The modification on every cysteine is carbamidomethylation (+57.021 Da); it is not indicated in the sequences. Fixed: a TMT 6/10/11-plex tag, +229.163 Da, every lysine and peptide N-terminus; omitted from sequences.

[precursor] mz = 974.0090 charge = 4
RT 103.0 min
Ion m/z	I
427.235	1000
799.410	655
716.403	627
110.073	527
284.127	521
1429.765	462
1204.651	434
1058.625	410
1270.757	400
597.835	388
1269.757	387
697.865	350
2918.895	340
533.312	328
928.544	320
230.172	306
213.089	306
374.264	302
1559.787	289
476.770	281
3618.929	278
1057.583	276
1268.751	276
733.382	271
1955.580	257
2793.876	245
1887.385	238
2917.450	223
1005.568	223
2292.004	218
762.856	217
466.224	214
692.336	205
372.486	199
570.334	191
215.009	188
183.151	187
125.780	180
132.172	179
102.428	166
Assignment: GMNALHVLEMSANPLENNGIEPGAFEGVTVFHIR (prob. 0.90)
Molecular formula: C169[13C]4H271N46[15N]O51S2; Cleavages seen: 10 of 33; Neutral mass: 3892.007 Da; Order taken from the database: G1-L5, M10-N13, P14-E21, P22-A24, G27-R34
Explained peaks: y8 928.54, y9 1057.58, y10 1204.65, y13 1429.77, b5 716.40, b6 2+ 427.24, b7 2+ 476.77, b8 2+ 533.31, b9 2+ 597.84, b13 2+ 799.41, b11-H2O 2+ 697.87, b12-H2O 2+ 733.38, int EPG 284.13, Imm-H 110.07, cleaved tag 230.17

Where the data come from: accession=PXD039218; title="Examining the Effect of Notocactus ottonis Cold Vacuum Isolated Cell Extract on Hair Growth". Topical application of a cactus (Notocactus ottonis) cell extract, minoxidil (positive control) or vehicle was tested for hair growth in mice. Back skin was sampled at 1, 2 and 3 weeks for TMT-based proteomics. Conditions of this sample: organism: Mus musculus; material: skin; treatment: vehicle (propylene glycol, ethanol, water); time: 1 week; fraction: 4. Enzyme: trypsin. The spectra come from Q Exactive, and fragmentation was by HCD.